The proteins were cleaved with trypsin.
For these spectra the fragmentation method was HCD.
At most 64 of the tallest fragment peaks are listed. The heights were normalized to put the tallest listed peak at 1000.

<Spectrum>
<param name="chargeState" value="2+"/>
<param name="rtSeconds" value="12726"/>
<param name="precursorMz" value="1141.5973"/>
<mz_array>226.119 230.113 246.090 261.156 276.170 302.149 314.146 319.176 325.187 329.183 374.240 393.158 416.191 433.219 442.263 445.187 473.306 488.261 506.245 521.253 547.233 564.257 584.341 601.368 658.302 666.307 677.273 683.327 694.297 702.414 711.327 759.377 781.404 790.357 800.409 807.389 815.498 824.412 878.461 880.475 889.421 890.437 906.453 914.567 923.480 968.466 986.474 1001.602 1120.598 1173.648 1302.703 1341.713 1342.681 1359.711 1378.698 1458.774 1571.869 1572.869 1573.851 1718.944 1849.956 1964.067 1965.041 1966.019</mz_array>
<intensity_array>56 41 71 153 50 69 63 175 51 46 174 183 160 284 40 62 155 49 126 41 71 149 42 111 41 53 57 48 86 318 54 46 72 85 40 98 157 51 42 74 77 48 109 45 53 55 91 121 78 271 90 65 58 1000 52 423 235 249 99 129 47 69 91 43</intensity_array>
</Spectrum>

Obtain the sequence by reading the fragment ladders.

Precursor: m/z 1141.5973; charge: 2+; neutral mass: 2281.180 Da.

y ladder as read from the C-terminus, with water plus a proton (19.018) as the base:
y2 261.156: +242.138 = maybe E + L/I, or K + N; order not shown
y3 374.240: +113.084 = L/I
y4 473.306: +99.066 = V
y5 601.368: +128.062 = Q
y6 702.414: +101.046 = T
y7 815.498: +113.084 = L/I
y8 914.567: +99.069 = V
y9 1001.602: +87.035 = S
y11 1173.648: +172.046 = maybe D + G; order not shown
y ion 1359.711: +186.063 = maybe W, or A + D, or E + G; order not shown
y ion 1458.774: +99.063 = V
y ion 1571.869: +113.095 = L/I
y ion 1718.944: +147.075 = F
Spacing between the final y ion and MH+: 563.24 = a gap (residues unknown)

Beginning at a proton (1.007), read the b ions from the N-terminus:
b ion 319.176: +318.169 = a gap (residues unknown)
b ion 433.219: +114.043 = N
b ion 564.257: +131.038 = M
b ion 711.327: +147.070 = F
b ion 824.412: +113.085 = L/I
b ion 923.480: +99.068 = V

What the steps support is [318.169]NMFLV[186.063][172.046]SVLTQVL[242.138]; they leave the rest open. Read L as L or I.

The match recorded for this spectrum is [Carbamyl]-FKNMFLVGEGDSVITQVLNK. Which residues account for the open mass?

318.169 = [Carbamyl]-FK (calculated 318.169)
186.063 = GE (calculated 186.064)
172.046 = GD (calculated 172.048)
242.138 = NK (calculated 242.138)
The whole peptide comes to 2281.178 Da, against 2281.180 measured.

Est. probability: 99%
Fragment ions:
  230.113 int TQ
  246.090 int NM
  261.156 y(2)
  302.149 b(2)-17
  319.176 b(2)
  329.183 int TQV
  374.240 y(3)
  393.158 int NMF
  416.191 b(3)-17
  433.219 b(3)
  442.263 int VITQ
  473.306 y(4)
  506.245 int NMFL
  521.253 int KNMF
  547.233 b(4)-17
  564.257 b(4)
  584.341 y(5)-17
  601.368 y(5)
  694.297 b(5)-17
  702.414 y(6)
  711.327 b(5)
  807.389 b(6)-17
  815.498 y(7)
  824.412 b(6)
  906.453 b(7)-17
  914.567 y(8)
  923.480 b(7)
  1001.602 y(9)
  1173.648 y(11)
  1342.681 y(13)-17
  1359.711 y(13)
  1458.774 y(14)
  1571.869 y(15)
  1572.869 y(15) isotope
  1718.944 y(16)
  1849.956 y(17)